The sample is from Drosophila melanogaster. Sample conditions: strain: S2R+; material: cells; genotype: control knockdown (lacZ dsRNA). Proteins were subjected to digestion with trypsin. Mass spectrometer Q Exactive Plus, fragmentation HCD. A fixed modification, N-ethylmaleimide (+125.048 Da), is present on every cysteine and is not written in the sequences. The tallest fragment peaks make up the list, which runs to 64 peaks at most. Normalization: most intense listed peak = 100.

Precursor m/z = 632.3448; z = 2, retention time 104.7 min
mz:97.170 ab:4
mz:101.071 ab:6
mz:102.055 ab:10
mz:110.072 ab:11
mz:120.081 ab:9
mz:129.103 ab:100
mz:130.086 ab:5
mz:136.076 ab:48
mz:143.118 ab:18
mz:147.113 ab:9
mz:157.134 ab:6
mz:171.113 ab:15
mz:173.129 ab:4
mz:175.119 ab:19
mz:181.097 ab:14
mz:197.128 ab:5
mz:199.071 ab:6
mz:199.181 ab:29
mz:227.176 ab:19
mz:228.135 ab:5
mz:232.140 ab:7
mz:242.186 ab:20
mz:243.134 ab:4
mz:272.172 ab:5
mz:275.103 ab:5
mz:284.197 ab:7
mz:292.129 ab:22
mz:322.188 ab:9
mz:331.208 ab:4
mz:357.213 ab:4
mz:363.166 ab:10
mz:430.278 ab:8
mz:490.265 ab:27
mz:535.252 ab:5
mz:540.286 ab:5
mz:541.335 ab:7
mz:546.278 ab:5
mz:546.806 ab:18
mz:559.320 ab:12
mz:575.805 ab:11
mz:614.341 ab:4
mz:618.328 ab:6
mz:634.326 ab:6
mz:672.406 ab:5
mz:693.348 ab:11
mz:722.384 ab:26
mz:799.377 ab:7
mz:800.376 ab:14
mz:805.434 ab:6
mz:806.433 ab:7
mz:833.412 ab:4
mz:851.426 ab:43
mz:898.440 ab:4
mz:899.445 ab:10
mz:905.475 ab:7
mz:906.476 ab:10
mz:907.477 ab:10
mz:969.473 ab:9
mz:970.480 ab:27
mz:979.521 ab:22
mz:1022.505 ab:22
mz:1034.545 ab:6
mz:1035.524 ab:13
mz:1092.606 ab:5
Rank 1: LKDTLFSHFR
Reliability: 99%
Not ruled out: none
Modifications: none | Calculated monoisotopic mass: 1262.6772 Da | Precursor mass error: -1.7 ppm | Explained intensity: 17%
Fragment matches: 175.119 y1; 322.188 y2; 546.278 y4; 693.348 y5; 806.433 y6; 907.477 y7; 1022.505 y8; 575.805 y9++; 242.186 b2; 357.213 b3; 110.072 immonium H; 120.081 immonium F
Probable co-eluting peptide: YQAVYEFNAR, charge 2, m/z 630.80; its peaks: 292.129 b2; 363.166 b3; 799.377 y6; 898.440 y7; 969.473 y8